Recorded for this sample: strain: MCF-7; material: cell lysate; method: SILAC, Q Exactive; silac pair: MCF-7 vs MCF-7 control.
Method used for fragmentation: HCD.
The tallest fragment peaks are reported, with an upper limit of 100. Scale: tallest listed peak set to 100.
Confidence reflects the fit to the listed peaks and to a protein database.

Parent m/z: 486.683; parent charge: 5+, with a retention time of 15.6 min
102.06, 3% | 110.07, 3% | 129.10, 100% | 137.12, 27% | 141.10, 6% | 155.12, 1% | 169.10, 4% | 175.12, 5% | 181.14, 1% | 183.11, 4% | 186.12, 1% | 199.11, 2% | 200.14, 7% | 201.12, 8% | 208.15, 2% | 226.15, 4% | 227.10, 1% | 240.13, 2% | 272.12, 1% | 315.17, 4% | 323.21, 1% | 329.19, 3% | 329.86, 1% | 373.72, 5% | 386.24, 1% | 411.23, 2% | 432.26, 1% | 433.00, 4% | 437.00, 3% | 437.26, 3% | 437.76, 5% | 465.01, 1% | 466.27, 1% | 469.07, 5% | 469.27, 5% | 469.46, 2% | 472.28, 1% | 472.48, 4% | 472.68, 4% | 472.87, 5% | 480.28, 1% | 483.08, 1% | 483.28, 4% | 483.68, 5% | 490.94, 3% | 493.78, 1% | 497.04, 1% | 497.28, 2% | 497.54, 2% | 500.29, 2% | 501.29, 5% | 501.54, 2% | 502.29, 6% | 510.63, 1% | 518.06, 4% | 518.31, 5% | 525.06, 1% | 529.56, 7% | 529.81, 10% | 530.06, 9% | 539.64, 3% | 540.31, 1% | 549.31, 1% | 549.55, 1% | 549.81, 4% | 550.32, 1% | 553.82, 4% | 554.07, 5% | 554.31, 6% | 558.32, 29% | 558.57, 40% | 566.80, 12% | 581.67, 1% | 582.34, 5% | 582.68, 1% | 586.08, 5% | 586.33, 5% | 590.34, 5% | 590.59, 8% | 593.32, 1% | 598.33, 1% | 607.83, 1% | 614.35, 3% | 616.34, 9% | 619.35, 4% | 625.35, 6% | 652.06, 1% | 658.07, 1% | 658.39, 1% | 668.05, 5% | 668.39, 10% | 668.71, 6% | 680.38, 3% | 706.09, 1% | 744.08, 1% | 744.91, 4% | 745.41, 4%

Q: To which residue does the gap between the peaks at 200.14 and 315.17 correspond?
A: The distance between the peaks is 115.03, which fits the residue mass of aspartate (D), 115.03.

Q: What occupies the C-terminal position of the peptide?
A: The residue is arginine (R).

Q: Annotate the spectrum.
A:
mz,ion
175.12,y1
432.26,y3
373.72,y6 2+
437.76,y7 2+
502.29,y8 2+
566.80,y9 2+
616.34,y10 2+
411.23,y10 3+
680.38,y11 2+
744.91,y12 2+
539.64,y13 3+
582.34,y14 3+
625.35,y15 3+
668.05,y16 3+
744.08,y18 3+
472.48,y19 5+
200.14,b2
315.17,b3
329.19,y5-H2O 2+
607.83,y10-NH3 2+
183.11,b2-NH3
483.08,p-H2O 5+
483.28,p-NH3 5+
102.06,imm(E)
472.68,y19 5+ M+1
472.87,y19 5+ M+2
668.39,y16 3+ M+1
745.41,y12 2+ M+1

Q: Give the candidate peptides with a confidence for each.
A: AKDLKEKKEKVEEKASRKER
P(correct): 0.99